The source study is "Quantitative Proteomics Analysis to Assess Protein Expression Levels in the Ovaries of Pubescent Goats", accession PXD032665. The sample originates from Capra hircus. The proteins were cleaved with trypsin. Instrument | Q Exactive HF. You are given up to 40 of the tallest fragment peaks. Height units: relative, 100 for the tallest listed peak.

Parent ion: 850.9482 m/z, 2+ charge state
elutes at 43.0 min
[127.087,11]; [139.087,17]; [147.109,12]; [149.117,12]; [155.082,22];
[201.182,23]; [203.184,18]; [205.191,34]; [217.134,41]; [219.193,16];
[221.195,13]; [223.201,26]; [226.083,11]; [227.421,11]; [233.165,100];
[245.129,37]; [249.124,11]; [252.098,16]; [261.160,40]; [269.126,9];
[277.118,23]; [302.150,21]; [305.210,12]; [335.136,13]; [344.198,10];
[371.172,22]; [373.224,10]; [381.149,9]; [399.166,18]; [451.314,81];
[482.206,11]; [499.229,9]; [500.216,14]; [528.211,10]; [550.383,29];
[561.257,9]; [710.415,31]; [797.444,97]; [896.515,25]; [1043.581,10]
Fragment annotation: 127.09 [internal GP-CO] | 155.08 [internal GP] | 217.13 [internal PF-CO] | 233.17 [a2] | 245.13 [internal PF] | 249.12 [internal FE-CO] | 261.16 [b2] | 277.12 [internal FE] | 302.15 [internal GPF] | 305.21 [tag ion] | 451.31 [y1] | 550.38 [y2] | 561.26 [b5] | 710.42 [y3] | 797.44 [y4] | 896.52 [y5] | 1043.58 [y6]
Leading candidate: IFENGPFVSC[+57.0215]VK[+304.2054] (confidence 0.99)
Mods: carbamidomethylation on C10 and an iTRAQ 8-plex tag on K12
Molecular formula: C71[13C]7H121N18[15N]O21S
Monoisotopic mass: 1699.8910 Da
Intensity explained: 64%
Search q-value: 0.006
Precursor neutral mass: 1699.882 Da
Stretches of unproven order: I1-F2, E3-G5